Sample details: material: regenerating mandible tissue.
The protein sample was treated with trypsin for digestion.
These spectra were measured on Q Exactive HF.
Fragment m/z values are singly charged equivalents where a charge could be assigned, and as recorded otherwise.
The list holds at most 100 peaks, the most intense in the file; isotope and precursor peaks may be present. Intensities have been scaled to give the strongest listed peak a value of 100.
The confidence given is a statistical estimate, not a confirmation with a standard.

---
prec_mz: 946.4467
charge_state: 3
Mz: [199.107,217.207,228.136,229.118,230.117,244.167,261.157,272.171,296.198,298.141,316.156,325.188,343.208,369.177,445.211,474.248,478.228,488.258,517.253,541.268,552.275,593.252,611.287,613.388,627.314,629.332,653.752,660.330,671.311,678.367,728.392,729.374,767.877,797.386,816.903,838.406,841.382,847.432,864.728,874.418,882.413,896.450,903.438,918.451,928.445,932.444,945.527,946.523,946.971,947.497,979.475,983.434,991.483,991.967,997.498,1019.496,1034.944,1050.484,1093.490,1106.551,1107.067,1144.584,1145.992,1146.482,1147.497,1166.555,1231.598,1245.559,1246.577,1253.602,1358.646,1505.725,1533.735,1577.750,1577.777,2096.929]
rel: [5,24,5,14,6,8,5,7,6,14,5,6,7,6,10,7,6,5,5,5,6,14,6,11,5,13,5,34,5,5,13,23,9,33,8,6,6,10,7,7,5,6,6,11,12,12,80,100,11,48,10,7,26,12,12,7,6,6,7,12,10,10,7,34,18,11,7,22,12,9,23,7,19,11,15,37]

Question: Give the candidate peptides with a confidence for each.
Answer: LDSPTNLDFSDVSTNSFTVHWMAPR - 99%

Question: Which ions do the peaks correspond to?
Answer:
m/z 229.118: b2+
m/z 272.171: y2+
m/z 298.141: b3-H2O+
m/z 316.156: b3+
m/z 343.208: y3+
m/z 474.248: y4+
m/z 660.330: y5+
m/z 797.386: y6+
m/z 816.903: y14++
m/z 838.406: b8-H2O+
m/z 874.418: y15++
m/z 896.450: y7+
m/z 979.475: y8-H2O+
m/z 991.483: y17++
m/z 997.498: y8+
m/z 1144.584: y9+
m/z 1231.598: y10+
m/z 1533.735: y13+
m/z 2096.929: y18+